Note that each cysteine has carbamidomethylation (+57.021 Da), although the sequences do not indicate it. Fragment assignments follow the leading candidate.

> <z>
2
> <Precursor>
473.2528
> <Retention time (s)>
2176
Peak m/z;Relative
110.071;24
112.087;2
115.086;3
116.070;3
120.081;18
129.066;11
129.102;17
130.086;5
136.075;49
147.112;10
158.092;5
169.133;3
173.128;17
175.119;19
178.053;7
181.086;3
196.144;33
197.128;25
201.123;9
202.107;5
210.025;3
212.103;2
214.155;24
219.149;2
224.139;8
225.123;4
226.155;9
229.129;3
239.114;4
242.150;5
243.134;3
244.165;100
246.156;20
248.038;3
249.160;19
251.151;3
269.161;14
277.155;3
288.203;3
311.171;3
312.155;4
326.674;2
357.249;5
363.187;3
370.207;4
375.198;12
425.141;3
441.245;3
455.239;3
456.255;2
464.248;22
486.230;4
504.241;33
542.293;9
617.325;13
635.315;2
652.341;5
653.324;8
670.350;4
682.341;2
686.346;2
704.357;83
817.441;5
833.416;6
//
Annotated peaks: {"112.087": "Imm-R-NH3", "158.092": "y_1-NH3", "175.119": "y_1", "214.155": "a_2", "224.139": "b_2-H2O", "225.123": "b_2-NH3", "229.129": "y_2-NH3", "242.150": "b_2", "246.156": "y_2", "311.171": "b_3-H2O", "312.155": "b_3-NH3", "375.198": "y_3", "464.248": "parent-H2O^2", "486.230": "y_4-H2O", "504.241": "y_4", "617.325": "y_5", "682.341": "b_6-H2O", "686.346": "y_6-H2O", "704.357": "y_6", "817.441": "y_7"}
Candidate sequences:
  QISLEEAR | 99%
Formula: C39H68N12O15
Explained intensity: 37%
Backbone bonds with an ion: 7 of 7
Cleavage: one end was not made by the enzyme
Residues whose order the peaks leave open: none

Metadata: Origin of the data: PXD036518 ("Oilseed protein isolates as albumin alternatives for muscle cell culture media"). Proteolytic enzyme: trypsin. The fragmentation method was HCD, and the measurements were made on Orbitrap Exploris 480.